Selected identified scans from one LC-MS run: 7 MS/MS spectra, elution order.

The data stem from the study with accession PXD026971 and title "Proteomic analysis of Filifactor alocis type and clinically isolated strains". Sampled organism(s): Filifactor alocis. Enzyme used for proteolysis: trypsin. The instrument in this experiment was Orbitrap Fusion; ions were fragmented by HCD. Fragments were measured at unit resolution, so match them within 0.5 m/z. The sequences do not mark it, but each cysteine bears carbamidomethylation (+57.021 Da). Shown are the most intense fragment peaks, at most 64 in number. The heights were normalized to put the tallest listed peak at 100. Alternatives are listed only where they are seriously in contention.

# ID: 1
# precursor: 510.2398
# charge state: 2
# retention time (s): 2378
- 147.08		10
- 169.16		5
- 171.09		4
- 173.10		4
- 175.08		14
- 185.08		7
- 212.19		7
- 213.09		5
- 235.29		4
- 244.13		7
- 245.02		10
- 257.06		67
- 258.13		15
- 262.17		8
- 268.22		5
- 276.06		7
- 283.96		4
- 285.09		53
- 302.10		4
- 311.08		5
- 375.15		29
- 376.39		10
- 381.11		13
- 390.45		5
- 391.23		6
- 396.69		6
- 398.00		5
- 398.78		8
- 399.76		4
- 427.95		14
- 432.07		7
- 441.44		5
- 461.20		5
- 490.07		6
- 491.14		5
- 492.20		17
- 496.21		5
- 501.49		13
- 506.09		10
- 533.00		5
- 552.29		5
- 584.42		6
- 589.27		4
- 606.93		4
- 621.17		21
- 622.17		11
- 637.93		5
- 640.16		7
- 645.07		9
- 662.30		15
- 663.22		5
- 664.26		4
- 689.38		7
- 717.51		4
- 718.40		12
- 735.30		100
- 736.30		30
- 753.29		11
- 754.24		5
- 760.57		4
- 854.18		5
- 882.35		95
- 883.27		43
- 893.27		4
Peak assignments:
735.30: y6
882.35: y7
257.06: a2
285.09: b2
883.27: y7+i
736.30: y6+i
375.15: y3
621.17: y5
175.08: y1
501.49: precursor-H2O(2+)
381.11: b3-H2O
622.17: y5+i
245.02: y2-NH3
645.07: b5
262.17: y2
244.13: y2-H2O
311.08: y5(2+)
Sequences that fit:
* HFNMDLSR - secure
Calculated monoisotopic mass: 1018.4654 Da; Intensity explained: 63%; Neutral mass: 1018.465 Da

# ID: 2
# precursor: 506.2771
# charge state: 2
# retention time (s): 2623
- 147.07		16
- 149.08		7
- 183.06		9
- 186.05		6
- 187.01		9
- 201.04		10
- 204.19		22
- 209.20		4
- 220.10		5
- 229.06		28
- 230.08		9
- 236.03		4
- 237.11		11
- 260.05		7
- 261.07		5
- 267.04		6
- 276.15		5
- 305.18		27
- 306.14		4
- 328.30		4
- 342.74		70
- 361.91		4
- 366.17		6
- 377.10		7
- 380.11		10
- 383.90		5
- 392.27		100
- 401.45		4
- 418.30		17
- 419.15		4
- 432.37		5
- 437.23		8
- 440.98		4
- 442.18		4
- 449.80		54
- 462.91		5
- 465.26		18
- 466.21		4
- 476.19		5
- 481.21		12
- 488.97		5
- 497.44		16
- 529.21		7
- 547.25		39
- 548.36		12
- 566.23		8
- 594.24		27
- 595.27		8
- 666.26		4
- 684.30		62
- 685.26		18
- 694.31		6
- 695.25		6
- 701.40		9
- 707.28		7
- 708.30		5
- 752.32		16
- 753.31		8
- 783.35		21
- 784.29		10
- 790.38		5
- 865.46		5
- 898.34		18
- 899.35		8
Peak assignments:
392.27: y7(2+)
342.74: y6(2+)
684.30: y6
449.80: y8(2+)
547.25: y5
229.06: b2
305.18: y3
594.24: b5
204.19: y2
783.35: y7
685.26: y6+i
898.34: y8
465.26: b4
418.30: y4
147.07: y1
497.44: precursor-H2O(2+)
548.36: y5+i
201.04: a2
784.29: y7+i
187.01: y2-NH3
437.23: a4
899.35: y8+i
595.27: b5+i
566.23: a5
529.21: y5-H2O
707.28: b6
186.05: y2-H2O
865.46: b8
790.38: b7-H2O
419.15: y4+i
466.21: b4+i
666.26: y6-H2O
Sequences that fit:
* LDVHEITGK - secure
Calculated monoisotopic mass: 1010.5397 Da; Intensity explained: 76%; Neutral mass: 1010.540 Da

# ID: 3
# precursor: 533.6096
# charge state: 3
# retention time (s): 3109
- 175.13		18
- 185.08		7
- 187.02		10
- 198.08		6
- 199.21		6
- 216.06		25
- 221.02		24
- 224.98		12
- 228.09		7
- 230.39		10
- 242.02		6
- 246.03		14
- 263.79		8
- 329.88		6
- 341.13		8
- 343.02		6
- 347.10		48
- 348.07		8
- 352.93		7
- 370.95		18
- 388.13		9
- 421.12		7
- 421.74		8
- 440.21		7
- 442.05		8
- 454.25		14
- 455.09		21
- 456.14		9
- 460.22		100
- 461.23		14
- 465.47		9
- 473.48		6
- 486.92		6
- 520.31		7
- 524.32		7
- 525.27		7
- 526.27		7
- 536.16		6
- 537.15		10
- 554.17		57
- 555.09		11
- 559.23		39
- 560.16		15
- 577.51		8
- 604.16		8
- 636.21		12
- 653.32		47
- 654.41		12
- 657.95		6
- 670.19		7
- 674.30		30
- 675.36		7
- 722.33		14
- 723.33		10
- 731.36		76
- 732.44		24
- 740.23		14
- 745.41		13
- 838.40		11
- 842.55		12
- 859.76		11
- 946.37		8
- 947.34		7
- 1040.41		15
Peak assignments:
460.22: y4
731.36: y7
554.17: b5
347.10: y3
653.32: b6
559.23: y5
674.30: y6
732.44: y7+i
455.09: b4
175.13: y1
370.95: b7(2+)
560.16: y5+i
1040.41: b10
740.23: b7
246.03: y2
461.23: y4+i
454.25: b9-H2O(2+)
636.21: b6-NH3
654.41: b6+i
555.09: b5+i
537.15: b5-NH3
946.37: y9
421.12: y8-H2O(2+)
675.36: y6+i
536.16: b5-H2O
Sequences that fit:
* NPNEVVSQGDVITAR - secure
Calculated monoisotopic mass: 1597.8060 Da; Intensity explained: 64%; Neutral mass: 1597.807 Da

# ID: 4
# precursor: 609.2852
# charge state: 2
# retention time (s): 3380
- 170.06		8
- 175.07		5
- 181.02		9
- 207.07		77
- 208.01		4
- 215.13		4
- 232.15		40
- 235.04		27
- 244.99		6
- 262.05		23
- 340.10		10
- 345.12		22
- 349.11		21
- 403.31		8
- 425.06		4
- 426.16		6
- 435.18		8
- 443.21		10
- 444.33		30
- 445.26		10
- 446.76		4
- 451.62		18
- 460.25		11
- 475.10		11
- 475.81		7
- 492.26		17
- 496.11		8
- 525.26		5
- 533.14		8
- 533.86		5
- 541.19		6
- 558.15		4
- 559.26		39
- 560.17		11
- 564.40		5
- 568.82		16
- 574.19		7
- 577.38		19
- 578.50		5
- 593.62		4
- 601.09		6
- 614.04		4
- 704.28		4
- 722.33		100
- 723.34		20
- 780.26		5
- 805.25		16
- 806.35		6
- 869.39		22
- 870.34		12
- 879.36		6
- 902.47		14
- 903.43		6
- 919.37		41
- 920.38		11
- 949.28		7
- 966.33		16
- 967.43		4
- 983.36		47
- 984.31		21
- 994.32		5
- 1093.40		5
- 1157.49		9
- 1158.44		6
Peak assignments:
722.33: y6
207.07: a2
983.36: y8
232.15: y2
559.26: y5
444.33: y4
235.04: b2
869.39: y7
345.12: y3
984.31: y8+i
349.11: b3
723.34: y6+i
492.26: y8(2+)
966.33: y8-NH3
870.34: y7+i
560.17: y5+i
445.26: y4+i
435.18: y7(2+)
496.11: b4
541.19: y5-H2O
175.07: y1
215.13: y2-NH3
704.28: y6-H2O
967.43: y8-NH3+i
Sequences that fit:
* AYNM[Oxidation]YDVLGR - secure
Calculated monoisotopic mass: 1216.5547 Da; Intensity explained: 61%; Neutral mass: 1216.556 Da

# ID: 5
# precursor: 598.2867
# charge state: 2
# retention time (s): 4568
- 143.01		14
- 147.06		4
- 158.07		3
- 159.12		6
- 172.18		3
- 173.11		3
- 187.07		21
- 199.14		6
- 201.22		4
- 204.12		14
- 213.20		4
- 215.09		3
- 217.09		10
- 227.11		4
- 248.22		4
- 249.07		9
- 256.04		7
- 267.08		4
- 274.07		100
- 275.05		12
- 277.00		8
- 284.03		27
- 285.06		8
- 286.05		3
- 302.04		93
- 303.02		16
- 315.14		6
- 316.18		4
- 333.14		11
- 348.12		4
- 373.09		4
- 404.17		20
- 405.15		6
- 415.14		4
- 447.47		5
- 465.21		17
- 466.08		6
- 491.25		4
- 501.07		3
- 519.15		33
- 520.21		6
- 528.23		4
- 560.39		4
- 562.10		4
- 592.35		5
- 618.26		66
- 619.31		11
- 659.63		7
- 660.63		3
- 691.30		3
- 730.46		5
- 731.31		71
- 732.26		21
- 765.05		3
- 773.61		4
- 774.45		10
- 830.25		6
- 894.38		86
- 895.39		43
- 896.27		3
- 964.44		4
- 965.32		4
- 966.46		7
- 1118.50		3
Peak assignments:
274.07: a2
302.04: b2
894.38: y8
731.31: y7
618.26: y6
895.39: y8+i
519.15: y5
284.03: b2-H2O
732.26: y7+i
187.07: y2-NH3
404.17: y4
465.21: b3
204.12: y2
333.14: y3
619.31: y6+i
774.45: b6-H2O
520.21: y5+i
405.15: y4+i
159.12: imm. W
315.14: y3-H2O
466.08: b3+i
147.06: y1
964.44: a8
Sequences that fit:
* DWYLVDAEGK - secure
Calculated monoisotopic mass: 1194.5557 Da; Intensity explained: 76%; Neutral mass: 1194.559 Da

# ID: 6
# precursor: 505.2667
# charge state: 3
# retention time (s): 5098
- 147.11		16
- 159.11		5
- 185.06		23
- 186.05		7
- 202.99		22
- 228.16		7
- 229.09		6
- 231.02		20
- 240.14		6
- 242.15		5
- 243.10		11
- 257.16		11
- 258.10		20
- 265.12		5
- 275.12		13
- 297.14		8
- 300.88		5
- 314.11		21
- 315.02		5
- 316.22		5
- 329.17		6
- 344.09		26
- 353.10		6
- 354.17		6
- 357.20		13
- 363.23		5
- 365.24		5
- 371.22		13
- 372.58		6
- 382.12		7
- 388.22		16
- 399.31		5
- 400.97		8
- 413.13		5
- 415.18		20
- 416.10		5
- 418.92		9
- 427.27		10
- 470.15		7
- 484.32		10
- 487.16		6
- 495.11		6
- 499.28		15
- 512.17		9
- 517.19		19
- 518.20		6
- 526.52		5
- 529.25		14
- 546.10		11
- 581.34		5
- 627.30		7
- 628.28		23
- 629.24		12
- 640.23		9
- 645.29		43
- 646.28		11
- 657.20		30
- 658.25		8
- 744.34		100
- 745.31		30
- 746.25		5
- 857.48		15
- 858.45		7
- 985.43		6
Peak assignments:
744.34: y6
645.29: y5
745.31: y6+i
657.20: b6
344.09: b3
628.28: y5-NH3
202.99: a2
231.02: b2
258.10: y2-NH3
415.18: b4
517.19: y4
147.11: y1
388.22: y3
857.48: y7
529.25: b5
275.12: y2
371.22: y3-NH3
629.24: y5-NH3+i
257.16: y2-H2O
646.28: y5+i
484.32: y8-H2O(2+)
640.23: b6-NH3
512.17: b5-NH3
658.25: b6+i
627.30: y5-H2O
858.45: y7+i
985.43: y8
372.58: y6(2+)
329.17: b6(2+)
518.20: y4+i
416.10: b4+i
Sequences that fit:
* DDIANQIVQEIQK - secure
Calculated monoisotopic mass: 1512.7784 Da; Intensity explained: 68%; Neutral mass: 1512.778 Da

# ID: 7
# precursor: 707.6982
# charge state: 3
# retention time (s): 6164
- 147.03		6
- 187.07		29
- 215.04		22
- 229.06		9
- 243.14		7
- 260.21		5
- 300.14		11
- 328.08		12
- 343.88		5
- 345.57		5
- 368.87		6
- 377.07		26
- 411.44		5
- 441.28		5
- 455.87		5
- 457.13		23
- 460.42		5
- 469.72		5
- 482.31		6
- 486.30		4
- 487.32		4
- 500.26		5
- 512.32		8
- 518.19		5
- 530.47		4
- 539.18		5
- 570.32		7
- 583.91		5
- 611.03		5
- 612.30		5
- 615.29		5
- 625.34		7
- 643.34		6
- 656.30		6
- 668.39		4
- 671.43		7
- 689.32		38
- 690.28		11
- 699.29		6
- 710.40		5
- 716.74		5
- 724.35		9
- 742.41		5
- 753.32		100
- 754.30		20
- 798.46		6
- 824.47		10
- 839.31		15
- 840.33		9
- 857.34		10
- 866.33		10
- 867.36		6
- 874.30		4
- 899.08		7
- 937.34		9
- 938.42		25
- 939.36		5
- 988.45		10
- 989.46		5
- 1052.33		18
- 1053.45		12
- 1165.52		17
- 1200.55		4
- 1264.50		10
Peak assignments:
753.32: y6
187.07: a2
377.07: y6(2+)
938.42: b9-H2O
457.13: b4
215.04: b2
754.30: y6+i
1052.33: y9
1165.52: y10
839.31: b8-H2O
328.08: b3
1053.45: y9+i
300.14: a3
988.45: b18(2+)
857.34: b8
866.33: y7
1264.50: y11
724.35: b14-H2O(2+)
840.33: b8-H2O+i
229.06: b4(2+)
937.34: y8
570.32: b5
699.29: b6
867.36: y7+i
147.03: y1
656.30: y5
441.28: y3
939.36: b9-H2O+i
Sequences that fit:
* DVIELEGTVIDALPNTM[Oxidation]FK - secure
Calculated monoisotopic mass: 2120.0711 Da; Intensity explained: 65%; Neutral mass: 2120.073 Da